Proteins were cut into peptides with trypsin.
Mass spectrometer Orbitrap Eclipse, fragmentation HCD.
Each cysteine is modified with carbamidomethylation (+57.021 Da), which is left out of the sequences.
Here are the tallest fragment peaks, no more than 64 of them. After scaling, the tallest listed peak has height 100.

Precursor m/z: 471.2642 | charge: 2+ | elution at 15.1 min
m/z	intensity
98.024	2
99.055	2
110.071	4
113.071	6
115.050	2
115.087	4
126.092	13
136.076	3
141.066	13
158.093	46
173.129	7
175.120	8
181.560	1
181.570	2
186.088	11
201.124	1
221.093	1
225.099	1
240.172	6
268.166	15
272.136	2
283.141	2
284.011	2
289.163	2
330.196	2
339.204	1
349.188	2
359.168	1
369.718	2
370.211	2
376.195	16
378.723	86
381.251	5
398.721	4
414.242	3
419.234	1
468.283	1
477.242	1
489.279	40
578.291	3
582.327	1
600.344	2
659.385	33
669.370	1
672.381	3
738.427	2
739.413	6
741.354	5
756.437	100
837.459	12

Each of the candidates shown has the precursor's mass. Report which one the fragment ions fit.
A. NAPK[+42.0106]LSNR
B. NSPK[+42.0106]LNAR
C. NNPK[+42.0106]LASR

The answer is A, NAPK[+42.0106]LSNR. b and y ions that find a matching peak: 11 for A, 3 for B and 2 for C.

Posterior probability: 0.99
Assigned peaks: 126.09 (imm(K(ac)-NH3)); 158.09 (a2); 173.13 (int. LS-CO); 175.12 (y1); 186.09 (b2); 201.12 (int. LS); 240.17 (int. PK[+42.0106]-CO); 268.17 (int. PK[+42.0106]); 272.14 (y2-NH3); 283.14 (b3); 289.16 (y2); 330.20 (y5++); 339.20 (int. APK[+42.0106]); 359.17 (y3-NH3); 369.72 (y6-H2O++); 370.21 (y6-NH3++); 376.20 (y3); 378.72 (y6++); 381.25 (int. PK[+42.0106]L); 414.24 (y7++); 468.28 (int. PK[+42.0106]LS); 489.28 (y4); 582.33 (int. PK[+42.0106]LSN); 659.39 (y5); 738.43 (y6-H2O); 739.41 (y6-NH3); 756.44 (y6)